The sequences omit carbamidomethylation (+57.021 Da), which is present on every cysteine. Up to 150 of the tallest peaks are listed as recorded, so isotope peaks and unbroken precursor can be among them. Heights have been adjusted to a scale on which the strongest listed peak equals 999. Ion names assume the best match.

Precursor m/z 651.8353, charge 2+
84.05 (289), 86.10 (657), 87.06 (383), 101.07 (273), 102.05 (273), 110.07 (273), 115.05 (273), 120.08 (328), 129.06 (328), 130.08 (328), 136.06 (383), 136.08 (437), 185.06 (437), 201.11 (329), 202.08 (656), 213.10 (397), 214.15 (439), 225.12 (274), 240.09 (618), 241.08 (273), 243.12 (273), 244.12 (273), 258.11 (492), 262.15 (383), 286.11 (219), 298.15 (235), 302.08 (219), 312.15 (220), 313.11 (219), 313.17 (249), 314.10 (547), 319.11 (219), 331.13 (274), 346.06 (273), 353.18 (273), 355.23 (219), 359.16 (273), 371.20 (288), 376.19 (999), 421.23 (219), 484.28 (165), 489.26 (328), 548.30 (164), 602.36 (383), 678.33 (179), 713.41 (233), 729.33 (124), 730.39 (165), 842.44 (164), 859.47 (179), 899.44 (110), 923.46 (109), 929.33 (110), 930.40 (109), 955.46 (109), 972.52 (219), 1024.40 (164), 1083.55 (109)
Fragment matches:
  376.19 y3
  489.26 y4
  602.36 y5
  730.39 y6
  972.52 y8
  202.08 b2
  331.13 b3
  130.08 y1-17
  244.12 y2-18
  359.16 y3-17
  842.44 y7-17
  421.23 y7-18^2
  1083.55 y9-18
  185.06 b2-17
  313.11 b3-18
  314.10 b3-17
  355.23 internal QLI
  86.10 imm(L/I)
  101.07 imm(Q)
Peptide call: NSELEQLINDK (strong)
Mods: none | Calculated monoisotopic mass: 1301.6463 Da | Mass error: +7.5 ppm | Bond coverage: 6 of 10 | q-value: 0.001 | Observed mass: 1301.656 Da | Residues whose order the peaks leave open: N1-S2, L4-E5, N9-K11

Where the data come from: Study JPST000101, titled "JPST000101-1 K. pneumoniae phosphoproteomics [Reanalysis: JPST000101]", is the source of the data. Sample origin: Klebsiella pneumoniae. Experimental condition: extract: phosphopeptide enrichment. The enzyme used for digestion was trypsin. These spectra were measured on TripleTOF 5600.